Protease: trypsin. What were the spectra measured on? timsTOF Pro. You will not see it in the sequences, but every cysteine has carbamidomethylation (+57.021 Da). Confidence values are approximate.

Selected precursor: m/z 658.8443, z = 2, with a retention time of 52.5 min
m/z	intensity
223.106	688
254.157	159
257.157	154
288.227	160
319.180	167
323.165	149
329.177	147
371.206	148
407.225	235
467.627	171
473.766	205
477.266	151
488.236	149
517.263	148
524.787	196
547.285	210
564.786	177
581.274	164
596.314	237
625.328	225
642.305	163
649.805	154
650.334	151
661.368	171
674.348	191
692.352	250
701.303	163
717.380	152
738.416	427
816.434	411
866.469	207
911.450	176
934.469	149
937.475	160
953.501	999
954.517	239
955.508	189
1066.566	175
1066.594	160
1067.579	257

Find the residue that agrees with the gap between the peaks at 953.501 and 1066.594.
Difference 113.093, in line with leucine or isoleucine (L/I) (residue mass 113.084).

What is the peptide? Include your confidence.
SYLSQLAFYPK [99%]

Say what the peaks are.
953.501: y(8); 223.106: a(2); 738.416: y(6); 692.352: b(6); 407.225: y(3); 625.328: y(5); 866.469: y(7); 524.787: y(9)-H2O++; 674.348: b(6)-H2O; 1066.594: y(9); 650.334: prec-NH3++; 329.177: internal LSQ